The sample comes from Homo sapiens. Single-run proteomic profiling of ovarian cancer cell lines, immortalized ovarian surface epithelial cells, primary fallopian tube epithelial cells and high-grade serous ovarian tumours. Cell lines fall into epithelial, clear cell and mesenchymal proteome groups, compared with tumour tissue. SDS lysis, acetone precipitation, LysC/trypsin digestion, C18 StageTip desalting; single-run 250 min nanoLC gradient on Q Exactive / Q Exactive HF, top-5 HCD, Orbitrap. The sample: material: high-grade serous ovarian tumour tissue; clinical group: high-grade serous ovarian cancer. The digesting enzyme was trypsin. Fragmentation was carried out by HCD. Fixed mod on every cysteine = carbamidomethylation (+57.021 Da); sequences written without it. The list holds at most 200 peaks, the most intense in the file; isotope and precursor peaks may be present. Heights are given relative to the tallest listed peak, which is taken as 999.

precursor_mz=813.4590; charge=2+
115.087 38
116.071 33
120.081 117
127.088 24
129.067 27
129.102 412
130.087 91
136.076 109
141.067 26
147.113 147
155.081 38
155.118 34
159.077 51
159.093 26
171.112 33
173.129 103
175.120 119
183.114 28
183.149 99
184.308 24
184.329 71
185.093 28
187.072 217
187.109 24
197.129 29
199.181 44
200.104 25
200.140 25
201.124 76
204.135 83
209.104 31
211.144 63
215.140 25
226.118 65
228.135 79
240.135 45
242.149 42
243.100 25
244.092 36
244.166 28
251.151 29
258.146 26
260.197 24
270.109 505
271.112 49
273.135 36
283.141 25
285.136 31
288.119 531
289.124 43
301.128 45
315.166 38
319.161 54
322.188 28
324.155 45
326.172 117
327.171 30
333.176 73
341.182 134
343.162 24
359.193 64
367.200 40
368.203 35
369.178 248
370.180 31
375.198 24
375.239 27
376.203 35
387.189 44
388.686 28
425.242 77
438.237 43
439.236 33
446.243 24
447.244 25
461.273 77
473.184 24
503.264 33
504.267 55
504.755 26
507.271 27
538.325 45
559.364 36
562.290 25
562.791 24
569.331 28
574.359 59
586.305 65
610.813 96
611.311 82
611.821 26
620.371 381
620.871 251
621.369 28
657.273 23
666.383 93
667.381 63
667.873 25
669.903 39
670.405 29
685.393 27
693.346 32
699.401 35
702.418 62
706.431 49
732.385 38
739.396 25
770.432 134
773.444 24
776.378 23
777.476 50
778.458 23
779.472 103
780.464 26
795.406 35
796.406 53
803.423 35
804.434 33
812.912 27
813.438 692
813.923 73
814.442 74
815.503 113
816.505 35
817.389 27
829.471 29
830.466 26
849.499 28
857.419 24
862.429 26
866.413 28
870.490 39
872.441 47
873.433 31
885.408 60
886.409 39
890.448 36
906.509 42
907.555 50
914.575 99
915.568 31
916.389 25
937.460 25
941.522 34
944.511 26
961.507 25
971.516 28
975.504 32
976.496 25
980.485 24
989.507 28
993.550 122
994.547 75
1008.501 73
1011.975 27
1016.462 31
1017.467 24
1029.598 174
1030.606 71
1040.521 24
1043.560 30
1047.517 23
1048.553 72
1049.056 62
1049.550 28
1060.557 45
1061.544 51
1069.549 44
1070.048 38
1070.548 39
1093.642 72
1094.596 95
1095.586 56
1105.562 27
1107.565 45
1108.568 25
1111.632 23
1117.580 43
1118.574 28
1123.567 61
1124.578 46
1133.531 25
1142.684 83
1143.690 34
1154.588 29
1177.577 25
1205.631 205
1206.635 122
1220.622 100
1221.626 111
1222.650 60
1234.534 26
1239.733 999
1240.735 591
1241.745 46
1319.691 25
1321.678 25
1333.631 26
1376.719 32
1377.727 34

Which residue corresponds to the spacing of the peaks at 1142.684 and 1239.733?
The residue mass of proline (P) is 97.053, which matches the gap of 97.049.

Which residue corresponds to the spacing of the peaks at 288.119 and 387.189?
Here the gap is 99.070, a match for valine (V) with its residue mass of 99.068.

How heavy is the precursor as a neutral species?
Neutral mass: 1624.903 Da; formula: (m/z − 1.00728) × 2.

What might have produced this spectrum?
{"GETVPLDVLQIKGEK": "99%"}

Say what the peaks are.
129.102 y1-H2O, 130.087 y1-NH3, 147.113 y1, 159.077 a2, 173.129 int TV-CO, 183.114 int TV-H2O, 183.149 int PL-CO, 187.072 b2, 197.129 int VP, 201.124 int TV, 211.144 int PL, 242.149 int LQ, 258.146 y2-H2O, 270.109 b3-H2O, 271.112 b3-H2O 13C, 288.119 b3, 289.124 b3 13C, 315.166 y3-H2O, 326.172 int PLD, 333.176 y3, 359.193 a4, 369.178 b4-H2O, 370.180 b4-H2O 13C, 387.189 b4, 425.242 int VPLD, 461.273 y4, 538.325 int PLDVL, 574.359 y5, 620.371 y11++, 620.871 y11++ 13C, 621.369 y11++ 13C2, 666.383 int PLDVLQ, 667.381 int PLDVLQ 13C, 669.903 y12++, 670.405 y12++ 13C, 685.393 y6-NH3, 702.418 y6, 815.503 y7, 816.505 y7 13C, 914.575 y8, 1029.598 y9, 1030.606 y9 13C, 1142.684 y10, 1143.690 y10 13C, 1239.733 y11, 1240.735 y11 13C, 1241.745 y11 13C2